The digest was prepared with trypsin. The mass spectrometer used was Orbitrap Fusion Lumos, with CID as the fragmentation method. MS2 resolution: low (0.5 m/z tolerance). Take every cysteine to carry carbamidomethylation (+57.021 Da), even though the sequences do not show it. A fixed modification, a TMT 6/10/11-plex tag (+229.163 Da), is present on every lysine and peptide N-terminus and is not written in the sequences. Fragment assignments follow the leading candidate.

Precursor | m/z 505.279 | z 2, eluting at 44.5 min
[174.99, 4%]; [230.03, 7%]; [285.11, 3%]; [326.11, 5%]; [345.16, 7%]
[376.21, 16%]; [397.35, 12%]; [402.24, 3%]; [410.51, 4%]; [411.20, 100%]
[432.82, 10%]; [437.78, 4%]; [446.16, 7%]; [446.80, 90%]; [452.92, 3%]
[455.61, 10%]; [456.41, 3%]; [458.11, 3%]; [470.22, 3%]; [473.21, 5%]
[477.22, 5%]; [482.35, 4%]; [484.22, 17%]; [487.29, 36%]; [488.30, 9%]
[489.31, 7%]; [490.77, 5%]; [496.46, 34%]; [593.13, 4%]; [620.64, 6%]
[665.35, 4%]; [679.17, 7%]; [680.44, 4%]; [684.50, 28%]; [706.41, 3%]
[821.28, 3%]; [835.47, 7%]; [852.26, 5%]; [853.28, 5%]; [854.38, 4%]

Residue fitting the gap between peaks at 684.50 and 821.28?
The gap amounts to 136.78; the matching residue is histidine (H) at residue mass 137.06.

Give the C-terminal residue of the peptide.
Valine (V).

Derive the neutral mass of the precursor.
First m/z − 1.00728, then × 2: 1008.543 Da.

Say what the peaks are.
411.20 b5++ | 446.80 b6++ | 496.46 p-H2O++ | 684.50 b4+ | 345.16 b1+ | 326.11 y3+ | 665.35 y6+ | 821.28 b5+

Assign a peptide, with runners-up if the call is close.
1. DLPEHAV - 0.98

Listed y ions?
y3 and y6.